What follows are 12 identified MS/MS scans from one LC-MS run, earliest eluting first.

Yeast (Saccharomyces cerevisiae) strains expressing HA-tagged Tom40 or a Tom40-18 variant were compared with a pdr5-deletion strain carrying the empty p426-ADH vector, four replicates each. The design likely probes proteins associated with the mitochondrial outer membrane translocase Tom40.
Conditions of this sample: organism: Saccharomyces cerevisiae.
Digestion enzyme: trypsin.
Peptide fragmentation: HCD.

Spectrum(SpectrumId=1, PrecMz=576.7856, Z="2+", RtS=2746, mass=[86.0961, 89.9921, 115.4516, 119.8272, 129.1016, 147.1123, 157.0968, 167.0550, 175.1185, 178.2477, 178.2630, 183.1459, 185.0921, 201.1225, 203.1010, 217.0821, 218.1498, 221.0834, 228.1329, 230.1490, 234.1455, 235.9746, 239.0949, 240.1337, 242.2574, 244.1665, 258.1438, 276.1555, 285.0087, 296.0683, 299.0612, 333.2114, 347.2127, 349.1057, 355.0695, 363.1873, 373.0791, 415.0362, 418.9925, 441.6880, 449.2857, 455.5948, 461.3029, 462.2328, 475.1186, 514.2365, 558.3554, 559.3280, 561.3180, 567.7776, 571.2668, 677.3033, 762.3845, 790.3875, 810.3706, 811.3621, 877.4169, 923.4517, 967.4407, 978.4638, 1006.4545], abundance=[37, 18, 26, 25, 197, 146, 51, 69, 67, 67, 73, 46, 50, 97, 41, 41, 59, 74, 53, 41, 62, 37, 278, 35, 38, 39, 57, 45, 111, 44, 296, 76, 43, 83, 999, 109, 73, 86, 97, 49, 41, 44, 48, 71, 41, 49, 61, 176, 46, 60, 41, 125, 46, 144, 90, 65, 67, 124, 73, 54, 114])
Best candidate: RNENYISEK
Chance of being right: 98%
Lower-ranked matches: none
Precursor error: -0.4 ppm; Residues the ladder does not order: R1-N4
Assignments: imm L/I at 86.0961 | y1-H2O at 129.1016 | y1 at 147.1123 | y2-H2O at 258.1438 | y2 at 276.1555 | y3 at 363.1873 | b4 at 514.2365 | prec-H2O++ at 567.7776 | b5 at 677.3033 | a6 at 762.3845 | b6 at 790.3875 | b7 at 877.4169 | y8-H2O at 978.4638 | b8 at 1006.4545

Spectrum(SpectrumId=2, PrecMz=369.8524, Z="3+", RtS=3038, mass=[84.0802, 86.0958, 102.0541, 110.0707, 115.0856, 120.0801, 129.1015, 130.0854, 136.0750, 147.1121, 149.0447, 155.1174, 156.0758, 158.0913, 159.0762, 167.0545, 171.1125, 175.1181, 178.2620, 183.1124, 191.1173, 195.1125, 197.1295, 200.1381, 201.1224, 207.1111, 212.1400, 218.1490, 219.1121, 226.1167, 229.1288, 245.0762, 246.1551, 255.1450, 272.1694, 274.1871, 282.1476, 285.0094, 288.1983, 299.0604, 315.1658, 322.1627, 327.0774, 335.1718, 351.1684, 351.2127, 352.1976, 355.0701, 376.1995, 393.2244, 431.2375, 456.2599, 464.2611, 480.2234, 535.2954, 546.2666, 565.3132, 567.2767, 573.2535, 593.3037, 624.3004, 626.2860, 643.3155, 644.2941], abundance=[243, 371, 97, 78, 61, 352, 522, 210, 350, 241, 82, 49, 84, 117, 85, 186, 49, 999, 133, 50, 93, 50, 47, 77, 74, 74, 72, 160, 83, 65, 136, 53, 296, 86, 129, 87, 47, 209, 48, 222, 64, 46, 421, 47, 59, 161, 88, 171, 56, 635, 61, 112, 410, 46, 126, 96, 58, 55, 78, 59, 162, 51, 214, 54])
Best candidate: AKDEEAAFAR
Chance of being right: 99%
Lower-ranked matches: none
Precursor error: -0.2 ppm; Residues the ladder does not order: A1-K2
Assignments: imm K-NH3 at 84.0802 | imm E at 102.0541 | imm F at 120.0801 | y1-NH3 at 158.0913 | y1 at 175.1181 | b2-NH3 at 183.1124 | b2 at 200.1381 | y2-NH3 at 229.1288 | y2 at 246.1551 | b3 at 315.1658 | y3-NH3 at 376.1995 | y3 at 393.2244 | y4 at 464.2611 | y5 at 535.2954 | b5 at 573.2535 | b6-H2O at 626.2860 | b6 at 644.2941

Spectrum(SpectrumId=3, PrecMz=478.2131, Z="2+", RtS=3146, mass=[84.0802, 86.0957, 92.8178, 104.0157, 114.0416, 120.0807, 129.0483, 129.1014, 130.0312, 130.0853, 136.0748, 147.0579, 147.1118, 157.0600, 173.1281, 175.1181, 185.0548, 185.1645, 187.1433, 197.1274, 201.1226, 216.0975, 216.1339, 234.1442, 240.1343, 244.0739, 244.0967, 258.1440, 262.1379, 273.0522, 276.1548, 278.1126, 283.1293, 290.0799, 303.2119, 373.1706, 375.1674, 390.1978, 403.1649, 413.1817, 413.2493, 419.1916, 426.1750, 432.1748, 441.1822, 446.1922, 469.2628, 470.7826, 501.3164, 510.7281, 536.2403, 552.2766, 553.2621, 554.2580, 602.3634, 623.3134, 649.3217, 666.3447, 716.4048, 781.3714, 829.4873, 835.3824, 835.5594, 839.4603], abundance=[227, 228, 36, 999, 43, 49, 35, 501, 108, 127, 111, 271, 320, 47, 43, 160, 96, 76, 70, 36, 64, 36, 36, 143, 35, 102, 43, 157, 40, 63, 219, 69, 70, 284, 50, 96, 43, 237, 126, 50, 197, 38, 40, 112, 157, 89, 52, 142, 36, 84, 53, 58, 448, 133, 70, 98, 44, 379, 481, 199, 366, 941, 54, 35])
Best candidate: C[+71.0371]DIYNEK
Chance of being right: 90%
Lower-ranked matches: none
Assignments: imm K-NH3 at 84.0802 | imm L/I at 86.0957 | y1-H2O at 129.1014 | y1-NH3 at 130.0853 | imm Y at 136.0748 | a1 at 147.0579 | y1 at 147.1118 | y2-H2O at 258.1440 | y2 at 276.1548 | b2 at 290.0799 | y3-NH3 at 373.1706 | a3 at 375.1674 | y3 at 390.1978 | b3 at 403.1649 | y4 at 553.2621 | y5-NH3 at 649.3217 | y5 at 666.3447 | y6 at 781.3714

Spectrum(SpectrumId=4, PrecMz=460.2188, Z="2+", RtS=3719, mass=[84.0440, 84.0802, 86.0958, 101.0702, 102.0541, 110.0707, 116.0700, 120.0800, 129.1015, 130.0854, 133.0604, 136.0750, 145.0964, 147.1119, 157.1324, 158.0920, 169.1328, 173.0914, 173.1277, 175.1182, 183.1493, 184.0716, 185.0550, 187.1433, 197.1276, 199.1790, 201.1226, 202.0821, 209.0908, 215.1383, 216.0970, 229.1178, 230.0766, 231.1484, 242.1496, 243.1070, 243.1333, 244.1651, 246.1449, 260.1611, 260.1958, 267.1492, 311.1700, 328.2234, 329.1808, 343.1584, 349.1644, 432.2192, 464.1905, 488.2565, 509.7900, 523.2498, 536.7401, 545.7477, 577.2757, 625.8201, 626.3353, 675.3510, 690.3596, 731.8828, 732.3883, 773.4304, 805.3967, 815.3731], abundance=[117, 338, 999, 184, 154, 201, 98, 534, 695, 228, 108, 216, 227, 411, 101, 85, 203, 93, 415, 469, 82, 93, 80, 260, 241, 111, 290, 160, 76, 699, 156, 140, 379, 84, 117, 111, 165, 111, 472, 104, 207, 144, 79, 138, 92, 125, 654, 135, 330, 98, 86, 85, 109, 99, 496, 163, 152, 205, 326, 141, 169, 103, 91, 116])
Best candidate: NDLIDC[+71.0371]R
Chance of being right: 90%
Lower-ranked matches: none
Assignments: imm L/I at 86.0958 | y1-NH3 at 158.0920 | y1 at 175.1182 | a2 at 202.0821 | b2 at 230.0766 | b3 at 343.1584 | y2 at 349.1644 | y3 at 464.1905 | y4 at 577.2757 | y5 at 690.3596

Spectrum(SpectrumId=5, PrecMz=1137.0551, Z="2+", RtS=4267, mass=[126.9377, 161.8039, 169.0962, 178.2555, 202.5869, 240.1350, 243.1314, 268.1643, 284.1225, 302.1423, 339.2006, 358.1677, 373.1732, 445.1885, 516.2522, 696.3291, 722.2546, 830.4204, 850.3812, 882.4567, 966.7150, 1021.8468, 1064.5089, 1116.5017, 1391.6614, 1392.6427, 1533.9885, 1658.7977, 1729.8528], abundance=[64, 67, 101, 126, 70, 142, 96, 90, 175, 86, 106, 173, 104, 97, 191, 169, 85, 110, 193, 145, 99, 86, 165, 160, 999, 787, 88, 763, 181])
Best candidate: LEDSVAPAVPTETIKEDSDEK
Chance of being right: 90%
Lower-ranked matches: none
Precursor error: -0.1 ppm; Residues the ladder does not order: L1-E2, P7-V9, P10-E12, T13-I14, K15-K21
Assignments: AP internal at 169.0962 | APA internal at 240.1350 | b2 at 243.1314 | VAP internal at 268.1643 | VAPA internal at 339.2006 | b3 at 358.1677 | y3-H2O at 373.1732 | b4 at 445.1885 | y12++ at 696.3291 | y7 at 850.3812 | b9 at 882.4567 | y9 at 1064.5089 | y12 at 1391.6614 | y15 at 1658.7977 | y16 at 1729.8528

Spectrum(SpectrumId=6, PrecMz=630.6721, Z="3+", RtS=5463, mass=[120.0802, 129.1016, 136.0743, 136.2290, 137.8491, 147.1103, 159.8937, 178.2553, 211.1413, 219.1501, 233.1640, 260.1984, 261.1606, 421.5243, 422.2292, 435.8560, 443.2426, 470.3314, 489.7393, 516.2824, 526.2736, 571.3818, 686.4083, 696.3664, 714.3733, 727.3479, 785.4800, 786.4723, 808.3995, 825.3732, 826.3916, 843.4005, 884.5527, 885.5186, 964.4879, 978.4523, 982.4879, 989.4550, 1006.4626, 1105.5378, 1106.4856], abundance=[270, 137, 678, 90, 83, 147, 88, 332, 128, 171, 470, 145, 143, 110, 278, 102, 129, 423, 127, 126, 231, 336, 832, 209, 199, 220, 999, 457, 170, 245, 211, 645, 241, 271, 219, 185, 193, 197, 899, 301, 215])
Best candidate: GFLHATSEYVVDTPLIK
Chance of being right: 99%
Lower-ranked matches: none
Precursor error: +0.5 ppm; Residues the ladder does not order: G1-A5, T6-E8, P14-L15
Assignments: imm F at 120.0802 | y1-H2O at 129.1016 | imm Y at 136.0743 | y1 at 147.1103 | FL-CO internal at 233.1640 | y2 at 260.1984 | FL internal at 261.1606 | y4 at 470.3314 | b5 at 526.2736 | y5 at 571.3818 | y6 at 686.4083 | y7 at 785.4800 | b8-H2O at 825.3732 | b8 at 843.4005 | y8 at 884.5527 | b9 at 1006.4626 | b10 at 1105.5378

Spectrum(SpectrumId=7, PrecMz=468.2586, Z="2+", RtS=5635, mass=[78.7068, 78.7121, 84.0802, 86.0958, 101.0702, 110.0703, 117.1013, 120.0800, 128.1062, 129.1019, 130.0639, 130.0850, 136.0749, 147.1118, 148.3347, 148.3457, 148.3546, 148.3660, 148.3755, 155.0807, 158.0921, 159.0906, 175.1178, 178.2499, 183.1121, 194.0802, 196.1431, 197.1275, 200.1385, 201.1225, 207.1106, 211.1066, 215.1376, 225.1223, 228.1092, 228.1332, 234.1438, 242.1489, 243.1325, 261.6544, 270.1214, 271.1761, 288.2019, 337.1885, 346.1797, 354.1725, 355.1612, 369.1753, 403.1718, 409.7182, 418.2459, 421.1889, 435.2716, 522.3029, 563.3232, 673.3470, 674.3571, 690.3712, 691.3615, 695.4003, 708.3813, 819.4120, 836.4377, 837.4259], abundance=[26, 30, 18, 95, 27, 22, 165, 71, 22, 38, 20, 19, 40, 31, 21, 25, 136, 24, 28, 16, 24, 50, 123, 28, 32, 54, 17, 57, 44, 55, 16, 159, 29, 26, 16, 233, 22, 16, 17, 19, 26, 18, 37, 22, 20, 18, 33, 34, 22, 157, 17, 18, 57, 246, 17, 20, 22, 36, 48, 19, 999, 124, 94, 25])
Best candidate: VQWSFLR
Chance of being right: 99%
Lower-ranked matches: none
Precursor error: +0.2 ppm; Residues the ladder does not order: none
Assignments: imm L/I at 86.0958 | imm Q at 101.0702 | imm F at 120.0800 | y1-NH3 at 158.0921 | imm W at 159.0906 | y1 at 175.1178 | a2 at 200.1385 | b2-NH3 at 211.1066 | b2 at 228.1332 | y4++ at 261.6544 | y2-NH3 at 271.1761 | y2 at 288.2019 | y5-NH3++ at 346.1797 | WSF-H2O internal at 403.1718 | y6-H2O++ at 409.7182 | y3-NH3 at 418.2459 | WSF internal at 421.1889 | y3 at 435.2716 | y4 at 522.3029 | y5-H2O at 690.3712 | y5 at 708.3813 | y6-NH3 at 819.4120 | y6 at 836.4377

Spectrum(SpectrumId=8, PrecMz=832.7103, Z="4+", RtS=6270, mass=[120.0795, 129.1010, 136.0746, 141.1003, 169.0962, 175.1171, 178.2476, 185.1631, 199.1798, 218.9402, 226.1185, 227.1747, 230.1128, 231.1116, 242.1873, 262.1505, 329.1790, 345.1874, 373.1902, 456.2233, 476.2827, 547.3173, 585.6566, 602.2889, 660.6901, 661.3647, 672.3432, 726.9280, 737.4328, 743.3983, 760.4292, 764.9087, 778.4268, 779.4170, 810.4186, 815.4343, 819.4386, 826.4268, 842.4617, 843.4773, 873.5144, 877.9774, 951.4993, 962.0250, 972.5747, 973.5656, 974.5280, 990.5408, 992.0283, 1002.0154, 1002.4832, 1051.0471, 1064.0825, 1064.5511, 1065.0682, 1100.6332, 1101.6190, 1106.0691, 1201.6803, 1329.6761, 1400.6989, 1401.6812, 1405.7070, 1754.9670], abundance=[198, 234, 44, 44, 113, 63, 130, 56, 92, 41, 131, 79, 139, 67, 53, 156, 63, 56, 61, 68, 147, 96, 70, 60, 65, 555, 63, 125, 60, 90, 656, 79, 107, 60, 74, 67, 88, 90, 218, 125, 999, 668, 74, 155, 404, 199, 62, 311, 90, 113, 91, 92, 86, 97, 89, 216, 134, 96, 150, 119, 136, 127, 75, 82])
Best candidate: ILKPYLSLHEM(ox)TIQAPAGFTQVLVNATLSR
Chance of being right: 99%
Lower-ranked matches: none
Precursor error: +1.8 ppm; Residues the ladder does not order: K3-I13, P16-A17, T27-L28
Assignments: imm F at 120.0795 | imm Y at 136.0746 | AP-CO internal at 141.1003 | AP internal at 169.0962 | y1 at 175.1171 | a2 at 199.1798 | PAG internal at 226.1185 | b2 at 227.1747 | TQ internal at 230.1128 | LK internal at 242.1873 | y2 at 262.1505 | TQV internal at 329.1790 | y4 at 476.2827 | y5 at 547.3173 | b15+++ at 585.6566 | PAGFTQ internal at 602.2889 | b18+++ at 660.6901 | y6 at 661.3647 | b20+++ at 743.3983 | y7 at 760.4292 | b13++ at 778.4268 | b14++ at 842.4617 | y8 at 873.5144 | b15++ at 877.9774 | b26+++ at 951.4993 | b17++ at 962.0250 | y9 at 972.5747 | b18++ at 990.5408 | b19++ at 1064.0825 | y10 at 1100.6332 | b20-NH3++ at 1106.0691 | y11 at 1201.6803 | b15 at 1754.9670

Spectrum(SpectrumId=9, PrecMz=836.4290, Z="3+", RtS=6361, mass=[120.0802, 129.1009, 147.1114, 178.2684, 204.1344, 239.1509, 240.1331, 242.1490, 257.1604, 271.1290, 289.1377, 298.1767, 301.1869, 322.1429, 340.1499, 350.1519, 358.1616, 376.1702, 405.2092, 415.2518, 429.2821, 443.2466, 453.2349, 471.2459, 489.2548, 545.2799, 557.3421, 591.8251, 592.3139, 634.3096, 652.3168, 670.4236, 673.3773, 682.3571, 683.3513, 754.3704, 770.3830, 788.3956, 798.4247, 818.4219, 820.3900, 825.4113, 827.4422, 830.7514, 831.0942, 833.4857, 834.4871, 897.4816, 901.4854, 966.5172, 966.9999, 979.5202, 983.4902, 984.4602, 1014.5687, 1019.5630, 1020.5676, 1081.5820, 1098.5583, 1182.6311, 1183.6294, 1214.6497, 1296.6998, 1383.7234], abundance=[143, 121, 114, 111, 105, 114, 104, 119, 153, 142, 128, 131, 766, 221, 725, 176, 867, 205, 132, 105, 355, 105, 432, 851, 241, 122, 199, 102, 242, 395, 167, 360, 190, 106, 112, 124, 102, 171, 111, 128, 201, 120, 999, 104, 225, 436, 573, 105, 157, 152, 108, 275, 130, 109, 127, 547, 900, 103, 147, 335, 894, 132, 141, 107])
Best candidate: NPTTYHVVSFFAELLDKHNFK
Chance of being right: 90%
Lower-ranked matches: none
Precursor error: +0.3 ppm; Residues the ladder does not order: N1-H6, S9-F11, A12-E13, H18-F20
Assignments: imm F at 120.0802 | y1-H2O at 129.1009 | y1 at 147.1114 | y4 at 545.2799 | y5 at 673.3773 | y6-H2O at 770.3830 | y6 at 788.3956 | y13++ at 798.4247 | prec-NH3+++ at 830.7514 | y15++ at 897.4816 | y7 at 901.4854 | y8 at 1014.5687 | b19-H2O++ at 1098.5583 | y10 at 1214.6497

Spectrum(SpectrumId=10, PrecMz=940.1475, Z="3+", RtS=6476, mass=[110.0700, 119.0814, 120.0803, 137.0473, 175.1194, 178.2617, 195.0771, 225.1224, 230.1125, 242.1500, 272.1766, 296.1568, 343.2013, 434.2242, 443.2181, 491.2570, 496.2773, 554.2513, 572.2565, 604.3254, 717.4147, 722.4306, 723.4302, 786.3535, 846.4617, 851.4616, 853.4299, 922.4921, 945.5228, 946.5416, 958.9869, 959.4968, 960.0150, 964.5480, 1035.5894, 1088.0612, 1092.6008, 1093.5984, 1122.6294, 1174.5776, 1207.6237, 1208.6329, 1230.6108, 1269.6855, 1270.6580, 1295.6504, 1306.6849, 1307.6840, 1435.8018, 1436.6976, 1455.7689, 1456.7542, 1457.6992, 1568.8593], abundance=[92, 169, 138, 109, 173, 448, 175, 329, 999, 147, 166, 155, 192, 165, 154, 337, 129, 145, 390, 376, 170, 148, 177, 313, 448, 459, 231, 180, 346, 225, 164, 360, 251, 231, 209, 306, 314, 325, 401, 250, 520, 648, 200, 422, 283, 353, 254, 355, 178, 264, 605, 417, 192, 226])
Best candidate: TQLQC[+71.0371]SGLPNHLWFSAIEFSTIVR
Chance of being right: 90%
Lower-ranked matches: none
Assignments: imm H at 110.0700 | imm F at 120.0803 | y1 at 175.1194 | b2 at 230.1125 | b3 at 343.2013 | y6 at 722.4306 | y7 at 851.4616 | y8-H2O at 946.5416 | y16++ at 958.9869 | y16++ 13C at 959.4968 | y8 at 964.5480 | y9 at 1035.5894 | y10 at 1122.6294 | y20++ at 1174.5776 | y11 at 1269.6855 | y12 at 1455.7689 | y13 at 1568.8593

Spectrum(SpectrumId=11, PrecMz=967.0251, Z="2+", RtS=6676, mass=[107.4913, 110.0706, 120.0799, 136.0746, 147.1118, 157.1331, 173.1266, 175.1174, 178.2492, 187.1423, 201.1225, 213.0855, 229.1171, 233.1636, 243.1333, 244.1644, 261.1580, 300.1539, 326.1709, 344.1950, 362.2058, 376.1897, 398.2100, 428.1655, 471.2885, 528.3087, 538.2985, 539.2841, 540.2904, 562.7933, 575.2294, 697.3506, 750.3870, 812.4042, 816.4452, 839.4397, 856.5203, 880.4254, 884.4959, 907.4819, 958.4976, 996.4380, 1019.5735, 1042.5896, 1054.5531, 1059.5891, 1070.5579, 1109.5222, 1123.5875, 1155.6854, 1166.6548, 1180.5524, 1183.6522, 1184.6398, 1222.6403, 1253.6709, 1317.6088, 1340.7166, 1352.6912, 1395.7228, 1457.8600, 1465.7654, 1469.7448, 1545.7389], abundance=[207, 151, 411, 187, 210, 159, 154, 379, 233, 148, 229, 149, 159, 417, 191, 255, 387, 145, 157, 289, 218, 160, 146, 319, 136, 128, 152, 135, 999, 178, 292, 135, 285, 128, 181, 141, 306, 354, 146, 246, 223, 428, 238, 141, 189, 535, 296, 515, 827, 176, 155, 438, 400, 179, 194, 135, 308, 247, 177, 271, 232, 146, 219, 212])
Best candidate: ARDLFPALWIPDLFMK
Chance of being right: 90%
Lower-ranked matches: none
Precursor error: +1.3 ppm; Residues the ladder does not order: A1-L8, P11-D12, L13-M15
Assignments: imm F at 120.0799 | y1 at 147.1118 | y4 at 538.2985 | y6 at 750.3870 | b8 at 884.4959 | prec-NH3++ at 958.4976 | b9 at 1070.5579 | b10-NH3 at 1166.6548 | b10 at 1183.6522 | b12 at 1395.7228

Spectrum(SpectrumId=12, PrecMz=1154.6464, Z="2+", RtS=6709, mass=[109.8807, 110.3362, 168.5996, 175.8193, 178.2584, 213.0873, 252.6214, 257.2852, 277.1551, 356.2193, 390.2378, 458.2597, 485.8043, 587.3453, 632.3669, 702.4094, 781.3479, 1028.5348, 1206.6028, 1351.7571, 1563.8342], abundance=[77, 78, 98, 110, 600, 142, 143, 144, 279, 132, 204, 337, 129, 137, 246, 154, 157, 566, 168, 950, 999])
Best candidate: IYLLELPDPLIPNDVSDILR
Chance of being right: 90%
Lower-ranked matches: none
Precursor error: +2.4 ppm; Residues the ladder does not order: I1-Y2, L4-E5, P7-D8, P9-I11, P12-D14, V15-R20
Assignments: PD internal at 213.0873 | b2 at 277.1551 | LLE internal at 356.2193 | b3 at 390.2378 | b5 at 632.3669 | y6 at 702.4094 | y9 at 1028.5348 | y12 at 1351.7571 | y14 at 1563.8342